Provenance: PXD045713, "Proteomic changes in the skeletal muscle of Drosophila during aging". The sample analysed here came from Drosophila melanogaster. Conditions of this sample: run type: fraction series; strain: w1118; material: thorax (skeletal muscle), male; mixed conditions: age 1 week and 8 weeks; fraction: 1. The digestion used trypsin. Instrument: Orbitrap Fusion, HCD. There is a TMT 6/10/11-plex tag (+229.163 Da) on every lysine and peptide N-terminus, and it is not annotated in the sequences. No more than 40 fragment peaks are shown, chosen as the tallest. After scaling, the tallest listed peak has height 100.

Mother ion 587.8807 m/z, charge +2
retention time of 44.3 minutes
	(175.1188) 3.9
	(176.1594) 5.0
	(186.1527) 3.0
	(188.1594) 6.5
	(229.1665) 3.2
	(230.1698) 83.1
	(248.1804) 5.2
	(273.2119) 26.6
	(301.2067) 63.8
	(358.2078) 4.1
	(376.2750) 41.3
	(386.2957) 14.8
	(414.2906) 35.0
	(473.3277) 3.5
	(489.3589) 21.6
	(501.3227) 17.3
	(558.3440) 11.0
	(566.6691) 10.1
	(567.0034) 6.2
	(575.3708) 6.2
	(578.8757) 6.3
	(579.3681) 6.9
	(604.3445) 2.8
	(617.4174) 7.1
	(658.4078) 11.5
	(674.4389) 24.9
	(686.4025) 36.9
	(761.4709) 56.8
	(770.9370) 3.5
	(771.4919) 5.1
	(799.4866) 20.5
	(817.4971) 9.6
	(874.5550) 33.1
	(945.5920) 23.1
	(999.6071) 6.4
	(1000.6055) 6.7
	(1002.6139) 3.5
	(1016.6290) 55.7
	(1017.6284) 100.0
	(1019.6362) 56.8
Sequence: AISGQLK
Probability correct: 0.75
Next best: ALSGQIK (0.25)
Measured neutral mass: 1173.747 Da
Fragment annotation under the best match: [(230.1698, "cleaved tag"), (273.2119, "a1"), (301.2067, "b1"), (376.2750, "y1"), (386.2957, "a2"), (414.2906, "b2"), (473.3277, "a3"), (489.3589, "y2"), (501.3227, "b3"), (558.3440, "b4"), (578.8757, "precursor-H2O 2+"), (579.3681, "precursor-NH3 2+"), (617.4174, "y3"), (658.4078, "a5"), (674.4389, "y4"), (686.4025, "b5"), (761.4709, "y5"), (771.4919, "a6"), (799.4866, "b6"), (874.5550, "y6")]